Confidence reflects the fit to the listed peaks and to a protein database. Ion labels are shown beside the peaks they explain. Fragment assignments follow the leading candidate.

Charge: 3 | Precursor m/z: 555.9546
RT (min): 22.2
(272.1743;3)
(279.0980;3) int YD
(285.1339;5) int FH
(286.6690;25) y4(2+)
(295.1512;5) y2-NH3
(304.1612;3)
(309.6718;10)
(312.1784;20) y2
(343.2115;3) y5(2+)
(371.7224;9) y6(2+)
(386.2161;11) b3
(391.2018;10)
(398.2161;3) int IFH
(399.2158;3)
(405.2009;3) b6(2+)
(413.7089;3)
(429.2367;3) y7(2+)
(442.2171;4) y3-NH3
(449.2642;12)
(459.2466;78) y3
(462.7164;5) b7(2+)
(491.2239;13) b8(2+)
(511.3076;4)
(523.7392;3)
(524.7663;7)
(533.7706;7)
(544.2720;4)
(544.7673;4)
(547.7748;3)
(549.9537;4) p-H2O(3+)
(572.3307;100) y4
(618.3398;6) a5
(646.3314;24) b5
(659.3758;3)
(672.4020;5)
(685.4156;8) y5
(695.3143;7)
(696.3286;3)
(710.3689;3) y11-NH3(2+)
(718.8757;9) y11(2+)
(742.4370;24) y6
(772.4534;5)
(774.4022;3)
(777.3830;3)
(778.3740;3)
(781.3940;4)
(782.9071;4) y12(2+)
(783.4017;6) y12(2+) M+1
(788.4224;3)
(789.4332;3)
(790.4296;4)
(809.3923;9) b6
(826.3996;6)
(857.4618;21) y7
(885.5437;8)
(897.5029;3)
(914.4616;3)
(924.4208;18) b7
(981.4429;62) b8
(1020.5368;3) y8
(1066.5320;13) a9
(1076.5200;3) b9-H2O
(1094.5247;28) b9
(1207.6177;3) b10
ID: TQRPYYDGIIFHR
Reliability: confident, 99%
Modified residues: none | Elemental formula: C77H112N22O20 | Theoretical neutral mass: 1664.8423 Da | Precursor mass error: -0.2 ppm | Matched intensity: 79% | Bond coverage: 10 of 12 | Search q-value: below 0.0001 | Source protein: Peptidyl-prolyl cis-trans isomerase (HNV28_13045, A0A7Y4IIM0) | Location: 74-86 | Taxon: Myxococcus xanthus | Measured neutral mass: 1664.842 Da

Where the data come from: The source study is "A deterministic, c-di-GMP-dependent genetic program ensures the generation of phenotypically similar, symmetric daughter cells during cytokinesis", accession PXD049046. The sample under study is from Myxococcus xanthus. Experimental condition: material: cells; treatment: biotin 100 µM and cephalexin 35 µg/ml; time: 4 h; medium: 1% CTT liquid medium; extract: streptavidin enrichment of biotinylated proteins, on-bead tryptic digest. Digest: trypsin. The peptide ions were fragmented by HCD; the mass spectrometer was Orbitrap Exploris 480.